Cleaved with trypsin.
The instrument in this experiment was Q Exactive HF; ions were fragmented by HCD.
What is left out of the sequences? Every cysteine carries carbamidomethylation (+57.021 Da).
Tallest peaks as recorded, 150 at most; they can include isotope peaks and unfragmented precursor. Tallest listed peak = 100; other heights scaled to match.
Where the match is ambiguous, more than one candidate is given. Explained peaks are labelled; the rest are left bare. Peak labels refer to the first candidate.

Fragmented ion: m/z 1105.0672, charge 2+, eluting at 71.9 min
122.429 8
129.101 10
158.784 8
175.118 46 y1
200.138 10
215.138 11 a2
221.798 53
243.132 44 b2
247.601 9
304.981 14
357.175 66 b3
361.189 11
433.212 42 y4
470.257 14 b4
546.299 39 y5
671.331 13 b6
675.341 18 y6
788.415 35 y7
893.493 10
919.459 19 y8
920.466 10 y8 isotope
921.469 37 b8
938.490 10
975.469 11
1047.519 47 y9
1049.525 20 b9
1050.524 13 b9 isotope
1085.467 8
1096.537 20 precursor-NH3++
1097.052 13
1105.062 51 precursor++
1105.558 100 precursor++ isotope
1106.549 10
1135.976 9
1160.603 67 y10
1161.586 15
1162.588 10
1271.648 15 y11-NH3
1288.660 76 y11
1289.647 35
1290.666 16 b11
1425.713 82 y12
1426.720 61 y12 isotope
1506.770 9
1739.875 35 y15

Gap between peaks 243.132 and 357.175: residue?
gap=114.043; residue=asparagine (N); residue mass=114.043

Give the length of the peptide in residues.
Its length is 19 residues.

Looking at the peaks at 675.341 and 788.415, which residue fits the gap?
Gap: 113.074 | Match: leucine or isoleucine (L/I) | Residue mass: 113.084

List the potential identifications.
1. IENISNLHQLQMLELGSNR (prob. 99%)

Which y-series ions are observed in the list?
y1, y4, y5, y6, y7, y8, y9, y10, y11, y12 and y15.

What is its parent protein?
Protein phosphatase 1 regulatory subunit 7 (Ppp1r7, Q3UM45), residues 180 to 198.

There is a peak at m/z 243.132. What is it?
Assignment for m/z 243.132: b2, i.e. the first 2 residues (IE), charge 1+.

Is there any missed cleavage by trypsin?
Count: 0.